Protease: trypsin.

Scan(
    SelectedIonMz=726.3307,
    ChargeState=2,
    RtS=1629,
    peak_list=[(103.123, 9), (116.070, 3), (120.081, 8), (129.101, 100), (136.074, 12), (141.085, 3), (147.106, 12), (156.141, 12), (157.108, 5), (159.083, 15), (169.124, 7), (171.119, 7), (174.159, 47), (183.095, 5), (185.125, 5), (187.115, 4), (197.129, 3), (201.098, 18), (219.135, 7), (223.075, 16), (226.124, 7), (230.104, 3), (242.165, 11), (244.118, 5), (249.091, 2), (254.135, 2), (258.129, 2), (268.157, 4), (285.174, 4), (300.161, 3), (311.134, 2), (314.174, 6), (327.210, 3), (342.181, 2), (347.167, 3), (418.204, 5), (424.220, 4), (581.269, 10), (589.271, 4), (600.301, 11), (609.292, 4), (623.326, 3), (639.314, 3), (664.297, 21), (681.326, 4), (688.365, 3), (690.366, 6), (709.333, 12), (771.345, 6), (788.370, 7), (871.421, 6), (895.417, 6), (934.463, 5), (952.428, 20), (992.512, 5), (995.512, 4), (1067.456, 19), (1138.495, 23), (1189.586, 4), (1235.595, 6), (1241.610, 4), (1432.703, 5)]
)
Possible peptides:
  EAIADGWQYAGDR, confident, 99%
Modifications: none | Calculated mass: 1450.6477 Da | Share of listed intensity explained: 21% | Backbone bonds with an ion: 8 of 12 | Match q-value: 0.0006 | Observed mass: 1450.647 Da
Fragment assignments: 1138.495 (y10) | 952.428 (y8) | 1067.456 (y9) | 709.333 (y6) | 136.074 (imm(Y)) | 581.269 (y5) | 895.417 (y7) | 314.174 (b3) | 418.204 (y4) | 157.108 (y1-H2O) | 347.167 (y3)